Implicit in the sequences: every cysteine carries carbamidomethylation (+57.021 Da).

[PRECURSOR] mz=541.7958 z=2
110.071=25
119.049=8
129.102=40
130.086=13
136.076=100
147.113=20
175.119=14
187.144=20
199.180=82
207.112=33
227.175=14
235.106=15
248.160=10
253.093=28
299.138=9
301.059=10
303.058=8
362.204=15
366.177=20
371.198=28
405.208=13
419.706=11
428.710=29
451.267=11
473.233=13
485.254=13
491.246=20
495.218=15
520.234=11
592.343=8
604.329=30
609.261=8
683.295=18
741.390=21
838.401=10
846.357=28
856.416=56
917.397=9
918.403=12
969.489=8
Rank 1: LIDHLENTK, almost certain
PTMs: none; Molecular formula: C47H79N13O16; Theoretical neutral mass: 1081.5768 Da; Error: +0.3 ppm; Intensity explained: 62%; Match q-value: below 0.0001; Protein: Probable ATP-dependent RNA helicase DDX47 (DDX47, Q9H0S4); Protein positions: 153-161; Protein's organism: Homo sapiens; Precursor neutral mass: 1081.577 Da; Order taken from the database: none
Labelled peaks: [(110.071, "imm H"), (129.102, "y1-H2O"), (130.086, "y1-NH3"), (147.113, "y1"), (199.180, "a2"), (227.175, "b2"), (248.160, "y2"), (253.093, "internal DH"), (362.204, "y3"), (366.177, "internal IDH"), (371.198, "y6 2+"), (419.706, "y7-H2O 2+"), (428.710, "y7 2+"), (473.233, "y4-H2O"), (485.254, "y8 2+"), (491.246, "y4"), (495.218, "internal DHLE"), (592.343, "b5"), (604.329, "y5"), (741.390, "y6"), (838.401, "y7-H2O"), (856.416, "y7"), (969.489, "y8")]

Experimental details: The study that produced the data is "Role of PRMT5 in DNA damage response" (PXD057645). Sample species: Homo sapiens. Enzymatic digestion was performed using trypsin. Mass spectrometer Orbitrap Exploris 240, fragmentation HCD.